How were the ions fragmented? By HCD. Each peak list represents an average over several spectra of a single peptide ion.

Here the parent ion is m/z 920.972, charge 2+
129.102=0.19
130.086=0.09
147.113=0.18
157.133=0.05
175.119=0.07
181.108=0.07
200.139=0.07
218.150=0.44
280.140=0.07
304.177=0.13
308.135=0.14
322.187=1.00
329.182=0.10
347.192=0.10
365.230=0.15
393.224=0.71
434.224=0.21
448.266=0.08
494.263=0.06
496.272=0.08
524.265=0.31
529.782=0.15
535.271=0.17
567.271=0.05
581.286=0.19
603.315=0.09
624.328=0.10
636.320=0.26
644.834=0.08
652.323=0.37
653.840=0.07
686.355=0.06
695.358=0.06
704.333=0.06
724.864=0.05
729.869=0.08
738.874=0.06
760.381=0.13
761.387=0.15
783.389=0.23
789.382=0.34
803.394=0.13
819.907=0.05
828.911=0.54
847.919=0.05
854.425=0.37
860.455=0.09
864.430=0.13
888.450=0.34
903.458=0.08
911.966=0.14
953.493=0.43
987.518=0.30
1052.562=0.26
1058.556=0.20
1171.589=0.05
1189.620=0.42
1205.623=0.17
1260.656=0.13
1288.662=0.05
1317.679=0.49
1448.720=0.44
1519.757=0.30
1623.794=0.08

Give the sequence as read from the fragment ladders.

The precursor sits at m/z 920.972 with charge 2+, so the neutral mass is 1839.929 Da.

The y ladder begins at 19.018 (water plus a proton) and is read from the C-terminus:
y1 147.113: +128.095 = K
y2 218.150: +71.037 = A
y3 347.192: +129.042 = E
y4 434.224: +87.032 = S
y5 535.271: +101.047 = T
y6 636.320: +101.049 = T
y7 783.389: +147.069 = F
y8 854.425: +71.036 = A
y9 953.493: +99.068 = V
y10 1052.562: +99.069 = V
y11 1189.620: +137.058 = H
y12 1260.656: +71.036 = A
y13 1317.679: +57.023 = G
y14 1448.720: +131.041 = M
y15 1519.757: +71.037 = A
Intact peptide (MH+) less the final y ion: 321.18 = residues left unassigned

b ions: N-terminus first, starting mass one proton (1.007):
b(n) 322.187: +321.180 = residues left unassigned
b(n) 393.224: +71.037 = A
b(n) 524.265: +131.041 = M
b(n) 581.286: +57.021 = G
b(n) 652.323: +71.037 = A
b(n) 789.382: +137.059 = H
b(n) 888.450: +99.068 = V
b(n) 987.518: +99.068 = V
b(n) 1058.556: +71.038 = A
b(n) 1205.623: +147.067 = F
b(n) 1623.794: +418.171 = residues left unassigned
Remaining mass between the last b ion and MH+ - H2O: 199.13 = possibly A + K (order not shown)

That gives [321.180]AMGAHVVAFTTSEAK; these steps do not settle the rest.

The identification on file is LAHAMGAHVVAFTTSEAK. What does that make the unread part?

321.180 Da is LAH, whose residues add up to 321.180.
Peptide mass: 1839.930 Da (calculated).

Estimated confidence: 0.99
Labelled peaks: 129.102 = y1-H2O, 130.086 = y1-NH3, 147.113 = y1, 157.133 = a2, 200.139 = y2-H2O, 218.150 = y2, 280.140 = int(AHA), 304.177 = b3-H2O, 322.187 = b3, 329.182 = y3-H2O, 347.192 = y3, 365.230 = a4, 393.224 = b4, 434.224 = y4, 494.263 = b10 2+, 496.272 = a5, 524.265 = b5, 529.782 = b11 2+, 535.271 = y5, 581.286 = b6, 603.315 = b12 2+, 624.328 = a7, 636.320 = y6, 644.834 = b13-H2O 2+, 652.323 = b7, 653.840 = b13 2+, 695.358 = b14-H2O 2+, 724.864 = y14 2+, 738.874 = b15-H2O 2+, 760.381 = y15 2+, 761.387 = a8, 783.389 = y7, 789.382 = b8, 803.394 = b16-H2O 2+, 819.907 = y16-H2O 2+, 828.911 = y16 2+, 847.919 = b17 2+, 854.425 = y8, 860.455 = a9, 864.430 = y17 2+, 888.450 = b9, 911.966 = precursor-H2O 2+, 953.493 = y9, 987.518 = b10, 1052.562 = y10, 1058.556 = b11, 1189.620 = y11, 1205.623 = b12, 1260.656 = y12, 1288.662 = b13-H2O, 1317.679 = y13, 1448.720 = y14, 1519.757 = y15, 1623.794 = b16